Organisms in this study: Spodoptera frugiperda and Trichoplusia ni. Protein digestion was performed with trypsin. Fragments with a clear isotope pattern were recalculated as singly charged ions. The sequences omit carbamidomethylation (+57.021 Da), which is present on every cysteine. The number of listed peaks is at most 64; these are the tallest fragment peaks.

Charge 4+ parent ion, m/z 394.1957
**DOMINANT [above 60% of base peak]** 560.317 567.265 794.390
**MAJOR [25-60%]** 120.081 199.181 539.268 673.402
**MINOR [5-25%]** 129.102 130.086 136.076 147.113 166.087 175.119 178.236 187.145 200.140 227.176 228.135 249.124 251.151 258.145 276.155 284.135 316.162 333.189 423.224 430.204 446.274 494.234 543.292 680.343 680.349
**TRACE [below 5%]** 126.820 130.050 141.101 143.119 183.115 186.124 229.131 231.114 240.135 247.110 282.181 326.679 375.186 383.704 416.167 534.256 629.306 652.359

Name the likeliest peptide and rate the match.
DRTGHINVEEFEK
Confidence: confident, 99%
Not ruled out: none found

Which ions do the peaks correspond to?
{"immonium F": 120.081, "y1-H2O": 129.102, "y1-NH3": 130.086, "y1": 147.113, "y2-H2O": 258.145, "y2": 276.155, "b5²⁺": 284.135, "y3": 423.224, "b4": 430.204, "y4-H2O": 534.256, "a5": 539.268, "b5": 567.265, "b6": 680.349, "b7": 794.390}